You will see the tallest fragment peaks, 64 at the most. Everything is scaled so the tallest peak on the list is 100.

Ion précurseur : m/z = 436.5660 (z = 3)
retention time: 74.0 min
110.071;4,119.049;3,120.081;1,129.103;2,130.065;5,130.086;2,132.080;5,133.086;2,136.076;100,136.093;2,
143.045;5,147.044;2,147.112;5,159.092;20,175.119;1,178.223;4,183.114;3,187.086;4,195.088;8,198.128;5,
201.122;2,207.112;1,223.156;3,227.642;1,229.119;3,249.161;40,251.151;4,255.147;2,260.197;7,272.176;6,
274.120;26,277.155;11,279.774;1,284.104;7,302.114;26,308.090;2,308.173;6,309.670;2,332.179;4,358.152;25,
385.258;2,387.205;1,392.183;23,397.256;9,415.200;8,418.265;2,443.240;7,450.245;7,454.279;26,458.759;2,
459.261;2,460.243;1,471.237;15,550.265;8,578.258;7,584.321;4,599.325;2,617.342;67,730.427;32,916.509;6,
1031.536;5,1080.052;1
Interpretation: YLDWIYGHIK - 99%
Precursor mass error: +3.9 ppm; Explained intensity: 85%; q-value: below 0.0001
Peak labels:
H immonium: 110.071
y1-H2O: 129.103
y1-NH3: 130.086
Y immonium: 136.076
y1: 147.112
W immonium: 159.092
int GH: 195.088
int LD-CO: 201.122
int HI-CO: 223.156
y4++: 227.642
int LD: 229.119
a2: 249.161
int HI: 251.151
y2: 260.197
int DW-CO: 274.120
b2: 277.155
int DW: 302.114
int GHI: 308.173
int YGH: 358.152
b3: 392.183
y3: 397.256
int LDW: 415.200
y7-NH3++: 450.245
y4: 454.279
y7++: 458.759
int IYGH: 471.237
a4: 550.265
b4: 578.258
y5: 617.342
y6: 730.427
y7: 916.509
y8: 1031.536

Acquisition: Proteolysis was carried out with trypsin. The peptide ions were fragmented by HCD; the mass spectrometer was Orbitrap Fusion Lumos.